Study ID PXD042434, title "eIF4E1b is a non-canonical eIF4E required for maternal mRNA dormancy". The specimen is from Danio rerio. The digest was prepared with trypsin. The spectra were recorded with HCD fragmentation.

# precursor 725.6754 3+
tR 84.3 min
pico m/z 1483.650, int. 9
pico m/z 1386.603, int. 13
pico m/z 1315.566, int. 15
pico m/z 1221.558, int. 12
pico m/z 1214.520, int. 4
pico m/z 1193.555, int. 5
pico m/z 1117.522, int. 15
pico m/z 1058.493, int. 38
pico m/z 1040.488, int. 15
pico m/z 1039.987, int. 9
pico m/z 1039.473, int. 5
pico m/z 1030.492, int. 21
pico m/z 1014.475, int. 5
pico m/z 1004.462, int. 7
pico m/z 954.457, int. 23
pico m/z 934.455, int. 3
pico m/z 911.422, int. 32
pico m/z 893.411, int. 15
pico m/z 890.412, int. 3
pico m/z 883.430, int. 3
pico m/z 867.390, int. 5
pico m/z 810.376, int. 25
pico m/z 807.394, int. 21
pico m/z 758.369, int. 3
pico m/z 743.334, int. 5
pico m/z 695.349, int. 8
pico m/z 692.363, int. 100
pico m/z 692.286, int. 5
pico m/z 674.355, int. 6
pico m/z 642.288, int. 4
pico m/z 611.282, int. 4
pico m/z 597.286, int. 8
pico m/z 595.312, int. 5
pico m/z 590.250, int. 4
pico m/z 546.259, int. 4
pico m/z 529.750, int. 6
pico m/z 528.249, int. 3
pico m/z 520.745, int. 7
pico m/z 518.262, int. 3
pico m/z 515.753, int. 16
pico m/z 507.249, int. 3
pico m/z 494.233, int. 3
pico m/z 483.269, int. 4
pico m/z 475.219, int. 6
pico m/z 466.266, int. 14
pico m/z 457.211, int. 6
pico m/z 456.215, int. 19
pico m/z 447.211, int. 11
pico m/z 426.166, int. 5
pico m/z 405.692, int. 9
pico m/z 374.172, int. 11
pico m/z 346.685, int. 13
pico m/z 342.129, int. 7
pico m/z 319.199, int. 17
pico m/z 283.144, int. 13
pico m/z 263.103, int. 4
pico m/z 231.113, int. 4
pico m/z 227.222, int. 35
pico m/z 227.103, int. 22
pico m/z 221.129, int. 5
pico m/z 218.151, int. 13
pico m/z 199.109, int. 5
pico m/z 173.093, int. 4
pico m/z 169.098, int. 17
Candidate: PATGRPDDTFYFDPEFTAK
Confidence: 99%
Modifications: none
Elemental formula: C100H139N23O32
Monoisotopic mass: 2173.9956 Da
Error: +4.0 ppm
Explained intensity: 75%
Backbone bonds with an ion: 14 of 18
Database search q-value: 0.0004
From protein: Ribosomal protein S6 kinase (rps6ka3b, A0A8M3AP68)
Fragment ions:
ion	m/z
y2	218.151
y3	319.199
y4	466.266
y5	595.312
y6	692.363
y6 2+	346.685
y7	807.394
y8	954.457
y9	1117.522
y18 2+	1039.473
b2	169.098
b5	483.269
b7	695.349
b8	810.376
b8 2+	405.692
b9	911.422
b9 2+	456.215
b10	1058.493
b10 2+	529.750
b11	1221.558
b11 2+	611.282
b13	1483.650
y6-H2O	674.355
b9-H2O	893.411
b9-H2O 2+	447.211
b10-H2O	1040.488
b10-H2O 2+	520.745
a9	883.430
a10	1030.492
a11	1193.555
int(AT)	173.093
int(PE-CO)	199.109
int(PE)	227.103
int(FD)	263.103
int(DPE)	342.129
int(PEF)	374.172
int(YFD)	426.166
int(PEFT)	475.219
int(PEFTA)	546.259